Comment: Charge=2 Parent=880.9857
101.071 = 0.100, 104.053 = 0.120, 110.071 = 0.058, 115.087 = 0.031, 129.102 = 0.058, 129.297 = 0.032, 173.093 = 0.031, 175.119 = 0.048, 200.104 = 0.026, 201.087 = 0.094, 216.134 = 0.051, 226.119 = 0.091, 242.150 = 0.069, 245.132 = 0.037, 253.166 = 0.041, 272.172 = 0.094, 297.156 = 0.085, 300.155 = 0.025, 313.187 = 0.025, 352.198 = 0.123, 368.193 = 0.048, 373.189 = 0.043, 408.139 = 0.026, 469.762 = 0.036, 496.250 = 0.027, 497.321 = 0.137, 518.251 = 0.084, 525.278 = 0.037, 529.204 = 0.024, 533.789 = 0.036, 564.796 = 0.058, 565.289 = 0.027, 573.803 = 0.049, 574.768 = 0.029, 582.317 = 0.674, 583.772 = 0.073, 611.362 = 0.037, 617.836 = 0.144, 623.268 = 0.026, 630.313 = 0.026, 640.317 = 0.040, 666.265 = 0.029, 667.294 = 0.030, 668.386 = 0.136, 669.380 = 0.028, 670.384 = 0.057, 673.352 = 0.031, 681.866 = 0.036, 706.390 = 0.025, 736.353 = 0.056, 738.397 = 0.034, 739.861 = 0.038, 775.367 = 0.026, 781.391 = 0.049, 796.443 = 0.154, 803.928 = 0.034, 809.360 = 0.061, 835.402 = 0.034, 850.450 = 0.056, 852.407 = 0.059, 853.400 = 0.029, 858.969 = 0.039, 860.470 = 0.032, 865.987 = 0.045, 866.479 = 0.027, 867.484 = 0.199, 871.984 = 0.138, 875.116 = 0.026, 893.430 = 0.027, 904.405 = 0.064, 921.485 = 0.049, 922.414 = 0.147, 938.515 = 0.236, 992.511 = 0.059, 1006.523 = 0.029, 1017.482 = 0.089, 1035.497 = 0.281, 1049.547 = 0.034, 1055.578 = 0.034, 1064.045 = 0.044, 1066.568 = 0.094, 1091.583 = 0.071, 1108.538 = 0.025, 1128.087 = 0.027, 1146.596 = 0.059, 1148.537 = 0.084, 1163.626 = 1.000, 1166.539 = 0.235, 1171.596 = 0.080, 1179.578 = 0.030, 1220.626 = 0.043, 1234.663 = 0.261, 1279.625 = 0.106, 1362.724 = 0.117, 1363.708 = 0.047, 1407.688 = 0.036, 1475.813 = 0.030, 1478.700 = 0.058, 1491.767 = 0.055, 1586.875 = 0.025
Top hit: IRSAIEVAAGSPTYLGR
How sure: 0.90
Precursor mass error: -0.7 ppm
Intensity explained: 9%
Cleavages seen: 8 of 16
Taxon: Akkermansia muciniphila
Precursor neutral mass: 1759.957 Da
Peaks accounted for: y1 = 175.119; b2-NH3 = 253.166; b6 = 670.384; y6 = 706.390; y8 = 850.450; prec-H2O²⁺ = 871.984; y9 = 921.485; y10 = 992.511; b11 = 1055.578; y11 = 1091.583; y12 = 1220.626; y15 = 1491.767; b16 = 1586.875
Likely co-fragmented peptide: EAVSKDYEIMLQAPQAAQGNPKPR (3+, m/z 881.11): b2 = 201.087; y2 = 272.172; b3 = 300.155; y4 = 497.321; y5 = 611.362; b6 = 630.313; y6 = 668.386; y7 = 796.443; y8 = 867.484; b8 = 922.414; y9 = 938.515; b9 = 1035.497; y10 = 1066.568; y11 = 1163.626; b10 = 1166.539; y12 = 1234.663; b11 = 1279.625; y13 = 1362.724; b12 = 1407.688; y14 = 1475.813

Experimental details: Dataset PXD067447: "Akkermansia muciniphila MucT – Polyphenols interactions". Sample from Akkermansia muciniphila ATCC BAA-835. Conditions of this sample: strain: MucT (ATCC BAA-835); material: cells; medium: basal medium; treatment: vehicle control; time: 21 h. The enzyme used for digestion was trypsin. Acquisition details: instrument Orbitrap Exploris 480, fragmentation HCD.